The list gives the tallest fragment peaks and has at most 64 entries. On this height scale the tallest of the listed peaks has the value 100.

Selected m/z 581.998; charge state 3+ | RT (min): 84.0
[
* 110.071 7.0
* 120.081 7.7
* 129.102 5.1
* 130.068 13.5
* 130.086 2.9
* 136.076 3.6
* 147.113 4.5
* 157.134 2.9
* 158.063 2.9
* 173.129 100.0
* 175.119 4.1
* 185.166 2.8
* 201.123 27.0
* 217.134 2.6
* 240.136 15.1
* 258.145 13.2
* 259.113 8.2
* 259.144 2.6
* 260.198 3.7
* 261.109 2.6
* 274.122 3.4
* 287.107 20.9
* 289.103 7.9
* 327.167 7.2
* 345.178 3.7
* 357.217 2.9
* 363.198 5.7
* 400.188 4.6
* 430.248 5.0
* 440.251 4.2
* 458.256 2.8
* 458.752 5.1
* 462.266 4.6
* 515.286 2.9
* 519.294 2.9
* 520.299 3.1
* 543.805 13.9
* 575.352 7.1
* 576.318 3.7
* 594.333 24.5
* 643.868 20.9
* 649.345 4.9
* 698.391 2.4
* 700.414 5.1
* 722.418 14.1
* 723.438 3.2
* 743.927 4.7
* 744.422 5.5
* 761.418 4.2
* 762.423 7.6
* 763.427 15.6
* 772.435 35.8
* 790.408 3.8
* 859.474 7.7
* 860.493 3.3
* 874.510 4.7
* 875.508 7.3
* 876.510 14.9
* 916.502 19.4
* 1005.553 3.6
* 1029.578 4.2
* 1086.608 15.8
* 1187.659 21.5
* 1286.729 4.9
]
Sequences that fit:
1. SLGSIVTGLGHFLVTSR	0.99
Molecular formula: C78H130N22O23
Monoisotopic mass: 1742.9679 Da
Bond coverage: 14 of 16
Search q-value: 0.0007
From protein: Cytochrome c oxidase assembly protein COX20, mitochondrial (Cox20, Q9D7J4)
Order not fixed by the main ion series: S1-L2, T15-S16
Peak annotations: a2 at 173.13; y15(2+) at 772.44; b2 at 201.12; y11(2+) at 594.33; y11 at 1187.66; y12(2+) at 643.87; y8 at 916.50; y10 at 1086.61; y15-18(2+) at 763.43; b3-18 at 240.14; y6 at 722.42; y10(2+) at 543.81; b3 at 258.15; imm(F) at 120.08; y7 at 859.47; b4-18 at 327.17; y5 at 575.35; imm(H) at 110.07; y3 at 363.20; y14(2+) isotope at 744.42; y13(2+) at 700.41; y8(2+) at 458.75; y7(2+) at 430.25; y12 at 1286.73; y14(2+) at 743.93; y4 at 462.27; b5-18 at 440.25; y9 at 1029.58; y1 at 175.12; parent-17(3+) at 576.32; b4 at 345.18; y9(2+) at 515.29; internal-GSIV at 357.22; b5 at 458.26

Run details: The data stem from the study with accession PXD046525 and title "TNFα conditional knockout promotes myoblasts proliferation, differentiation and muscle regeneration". The sample material stems from Mus musculus. Experimental condition: material: primary myoblasts; genotype: floxed control (Tnf flox); time: 2 days differentiation; extract: nuclear protein fraction. Proteolytic enzyme: trypsin. Mass spectrometer Orbitrap Exploris 480, fragmentation HCD.